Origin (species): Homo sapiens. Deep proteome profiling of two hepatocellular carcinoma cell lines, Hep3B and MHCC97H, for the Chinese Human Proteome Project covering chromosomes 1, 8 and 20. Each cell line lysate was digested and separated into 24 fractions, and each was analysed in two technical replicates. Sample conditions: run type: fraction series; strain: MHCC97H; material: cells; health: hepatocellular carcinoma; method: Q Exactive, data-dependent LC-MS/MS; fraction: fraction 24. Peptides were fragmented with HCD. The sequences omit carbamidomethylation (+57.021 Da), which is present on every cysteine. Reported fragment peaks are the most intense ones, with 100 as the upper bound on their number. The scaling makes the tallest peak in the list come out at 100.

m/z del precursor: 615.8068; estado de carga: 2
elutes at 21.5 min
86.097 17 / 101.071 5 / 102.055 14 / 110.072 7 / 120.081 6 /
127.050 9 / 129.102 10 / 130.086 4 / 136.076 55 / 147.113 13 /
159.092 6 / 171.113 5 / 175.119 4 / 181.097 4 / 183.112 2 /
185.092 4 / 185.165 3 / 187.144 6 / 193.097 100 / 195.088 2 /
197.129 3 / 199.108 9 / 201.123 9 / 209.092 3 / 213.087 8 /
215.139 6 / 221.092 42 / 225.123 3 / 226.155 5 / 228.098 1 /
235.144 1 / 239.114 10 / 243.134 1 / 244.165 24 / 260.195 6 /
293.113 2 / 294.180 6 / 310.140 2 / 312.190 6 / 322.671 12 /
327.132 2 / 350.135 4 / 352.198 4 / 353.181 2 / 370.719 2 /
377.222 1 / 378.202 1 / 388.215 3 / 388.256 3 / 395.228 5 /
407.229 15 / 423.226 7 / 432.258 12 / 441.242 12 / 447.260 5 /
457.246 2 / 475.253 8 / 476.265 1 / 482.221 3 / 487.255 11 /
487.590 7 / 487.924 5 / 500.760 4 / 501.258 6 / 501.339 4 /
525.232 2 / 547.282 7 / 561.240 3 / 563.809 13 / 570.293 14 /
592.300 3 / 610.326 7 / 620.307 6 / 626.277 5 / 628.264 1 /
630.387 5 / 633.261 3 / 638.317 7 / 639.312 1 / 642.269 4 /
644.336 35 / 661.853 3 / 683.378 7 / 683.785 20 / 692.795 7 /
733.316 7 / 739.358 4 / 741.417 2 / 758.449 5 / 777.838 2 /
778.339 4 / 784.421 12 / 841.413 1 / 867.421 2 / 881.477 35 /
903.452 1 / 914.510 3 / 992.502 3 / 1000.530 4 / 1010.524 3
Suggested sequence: GYEPTIYYPK
Confidence: 99%
Chemical formula: C60H83N11O17
Precursor error: +1.8 ppm
Explained intensity: 56%
Backbone bonds with an ion: 8 of 9
Protein: NAD(P)H-hydrate epimerase (NAXE, Q8NCW5)
Precursor neutral mass: 1229.599 Da
What each peak is: 86.097 -> imm(L/I); 102.055 -> imm(E); 129.102 -> y1-H2O+; 130.086 -> y1-NH3+; 136.076 -> imm(Y); 147.113 -> y1+; 171.113 -> int. PT-CO; 181.097 -> int. PT-H2O; 187.144 -> int. TI-CO; 193.097 -> a2+; 197.129 -> int. TI-H2O; 199.108 -> int. PT; 215.139 -> int. TI; 221.092 -> b2+; 226.155 -> y2-H2O+; 244.165 -> y2+; 293.113 -> int. YE; 294.180 -> int. PTI-H2O; 312.190 -> int. PTI; 327.132 -> int. YY; 350.135 -> b3+; 378.202 -> int. TIY; 407.229 -> y3+; 441.242 -> y7++; 475.253 -> int. PTIY; 570.293 -> y4+; 638.317 -> int. PTIYY; 683.378 -> y5+; 784.421 -> y6+; 881.477 -> y7+; 992.502 -> y8-H2O+; 1010.524 -> y8+